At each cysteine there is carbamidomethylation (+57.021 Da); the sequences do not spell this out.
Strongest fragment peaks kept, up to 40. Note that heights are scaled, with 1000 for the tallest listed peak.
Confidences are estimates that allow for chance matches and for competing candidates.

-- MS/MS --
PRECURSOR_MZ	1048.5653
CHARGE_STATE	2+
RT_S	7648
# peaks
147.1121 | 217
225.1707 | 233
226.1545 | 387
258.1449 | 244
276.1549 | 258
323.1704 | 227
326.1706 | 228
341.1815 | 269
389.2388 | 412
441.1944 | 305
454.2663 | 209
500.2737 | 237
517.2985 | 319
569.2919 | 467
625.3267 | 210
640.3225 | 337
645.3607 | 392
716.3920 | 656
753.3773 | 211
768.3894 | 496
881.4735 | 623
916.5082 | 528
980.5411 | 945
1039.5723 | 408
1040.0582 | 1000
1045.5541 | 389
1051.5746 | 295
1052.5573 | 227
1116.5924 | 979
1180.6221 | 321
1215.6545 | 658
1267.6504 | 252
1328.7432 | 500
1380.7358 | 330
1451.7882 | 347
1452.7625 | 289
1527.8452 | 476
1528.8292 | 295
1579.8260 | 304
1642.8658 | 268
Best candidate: KPDLDAQLVAESIAQQLEK
Estimated probability: 0.99
Formula: C91H154N24O32
Theoretical neutral mass: 2095.1161 Da
Precursor error: -0.0 ppm
Protein match: Small ribosomal subunit protein uS3 (rpsC, Q6MJ20)
Organism: Bdellovibrio bacteriovorus
Precursor neutral mass: 2095.116 Da
Ions assigned: y1 (147.11), b2 (226.15), y2-H2O (258.14), y2 (276.15), b3-H2O (323.17), internal PDL (326.17), b3 (341.18), y3 (389.24), internal PDLD (441.19), b4 (454.27), y4-NH3 (500.27), y4 (517.30), b5 (569.29), b12-H2O^2+ (625.33), b6 (640.32), y5 (645.36), y6 (716.39), b7 (768.39), b8 (881.47), y8 (916.51), b9 (980.54), precursor-NH3^2+ (1040.06), y9 (1045.55), b10 (1051.57), y10 (1116.59), b11 (1180.62), y11 (1215.65), b12 (1267.65), y12 (1328.74), b13 (1380.74), b14 (1451.79), y14 (1527.85), b15 (1579.83), y15 (1642.87)

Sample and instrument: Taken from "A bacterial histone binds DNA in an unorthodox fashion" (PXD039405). Conditions of this sample: organism: Bdellovibrio bacteriovorus; material: cells; extract: whole cell extract; method: Q Exactive, HCD, 120 min gradient. Proteins were digested with trypsin. Precursors were fragmented using HCD.